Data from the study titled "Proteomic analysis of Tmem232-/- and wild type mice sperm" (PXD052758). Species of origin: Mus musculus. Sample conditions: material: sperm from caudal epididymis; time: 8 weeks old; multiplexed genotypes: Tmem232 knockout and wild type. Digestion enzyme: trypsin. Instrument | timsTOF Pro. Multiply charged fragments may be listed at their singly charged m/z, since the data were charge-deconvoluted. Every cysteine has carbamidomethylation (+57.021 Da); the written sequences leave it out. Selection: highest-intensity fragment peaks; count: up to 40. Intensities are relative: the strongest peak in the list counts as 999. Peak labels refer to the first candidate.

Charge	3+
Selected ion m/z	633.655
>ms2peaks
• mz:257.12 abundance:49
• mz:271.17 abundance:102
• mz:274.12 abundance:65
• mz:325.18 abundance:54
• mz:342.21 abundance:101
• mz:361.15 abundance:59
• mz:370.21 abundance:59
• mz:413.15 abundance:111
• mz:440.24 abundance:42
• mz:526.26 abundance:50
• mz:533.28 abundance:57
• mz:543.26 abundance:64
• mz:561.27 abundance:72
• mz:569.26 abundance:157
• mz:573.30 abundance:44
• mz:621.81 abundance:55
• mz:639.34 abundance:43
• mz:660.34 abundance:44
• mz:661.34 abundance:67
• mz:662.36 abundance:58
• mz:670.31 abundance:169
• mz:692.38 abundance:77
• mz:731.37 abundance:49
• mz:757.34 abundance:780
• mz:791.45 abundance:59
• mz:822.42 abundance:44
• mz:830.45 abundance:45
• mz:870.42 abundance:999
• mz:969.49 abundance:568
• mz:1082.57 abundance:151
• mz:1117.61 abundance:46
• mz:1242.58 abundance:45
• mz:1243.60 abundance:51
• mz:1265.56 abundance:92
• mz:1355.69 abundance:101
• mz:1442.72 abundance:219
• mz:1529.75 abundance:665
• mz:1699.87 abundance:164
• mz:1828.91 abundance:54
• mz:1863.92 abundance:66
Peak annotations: 257.12 [b4], 370.21 [b5], 413.15 [y3], 526.26 [b7-18], 533.28 [y9-17^2], 569.26 [y4], 621.81 [y10^2], 639.34 [b8-18], 670.31 [y5], 757.34 [y6], 870.42 [y7], 969.49 [y8], 1082.57 [y9], 1355.69 [y11], 1442.72 [y12], 1529.75 [y13], 1699.87 [y15]
What it could be:
#1 AGAGLSSLCLVLSTRPHC (prob. 99%)
Formula: C79H135N25O25S2
Backbone bonds with an ion: 13 of 17
Species: Mus musculus